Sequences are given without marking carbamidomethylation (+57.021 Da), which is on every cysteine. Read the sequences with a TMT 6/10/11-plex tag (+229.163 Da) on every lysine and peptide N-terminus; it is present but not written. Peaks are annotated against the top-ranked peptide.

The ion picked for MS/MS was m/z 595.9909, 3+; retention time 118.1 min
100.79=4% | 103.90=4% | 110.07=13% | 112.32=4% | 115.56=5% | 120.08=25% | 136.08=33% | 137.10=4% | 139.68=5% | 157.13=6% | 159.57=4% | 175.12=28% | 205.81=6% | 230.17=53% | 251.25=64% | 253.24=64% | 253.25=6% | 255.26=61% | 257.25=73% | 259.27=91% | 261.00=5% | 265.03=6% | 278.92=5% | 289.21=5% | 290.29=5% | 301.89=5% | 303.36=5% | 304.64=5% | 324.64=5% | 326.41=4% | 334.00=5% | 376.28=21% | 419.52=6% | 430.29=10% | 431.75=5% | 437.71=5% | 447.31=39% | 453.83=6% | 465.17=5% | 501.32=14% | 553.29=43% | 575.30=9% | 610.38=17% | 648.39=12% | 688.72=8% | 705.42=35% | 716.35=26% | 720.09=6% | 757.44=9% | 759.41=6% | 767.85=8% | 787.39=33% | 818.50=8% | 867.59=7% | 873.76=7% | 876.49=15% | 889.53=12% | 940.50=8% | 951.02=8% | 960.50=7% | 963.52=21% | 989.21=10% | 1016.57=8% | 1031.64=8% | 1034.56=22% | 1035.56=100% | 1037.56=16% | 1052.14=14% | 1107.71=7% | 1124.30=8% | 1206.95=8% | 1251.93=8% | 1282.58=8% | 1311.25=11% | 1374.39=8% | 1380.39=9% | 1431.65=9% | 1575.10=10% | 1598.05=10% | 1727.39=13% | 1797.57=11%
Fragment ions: imm(H) at 110.07; imm(F) at 120.08; imm(Y) at 136.08; intact tag at 230.17; y1 at 376.28; y2-NH3 at 430.29; y2 at 447.31; b3 at 553.29; y3 at 610.38; b4 at 716.35; y4 at 757.44; b5 at 787.39
Likeliest peptide: HADYALEFYAK, secure
Modified residues: only the fixed ones
Chemical formula: C79[13C]8H126N16[15N]2O22
Calculated mass: 1784.9503 Da
Mass error: +0.3 ppm
Cleavages seen: 7 of 10

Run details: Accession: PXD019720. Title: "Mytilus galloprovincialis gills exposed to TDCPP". The analysed material came from Mytilus galloprovincialis. Recorded for this sample: run type: fraction series; material: gills; mixed conditions: control, solvent control (acetone) and TDCPP 10 µg/L at 7 and 28 days; extract: high pH reversed-phase peptide fraction; fraction: fraction 6. Proteolysis was carried out with trypsin. Acquired on LTQ Orbitrap Elite.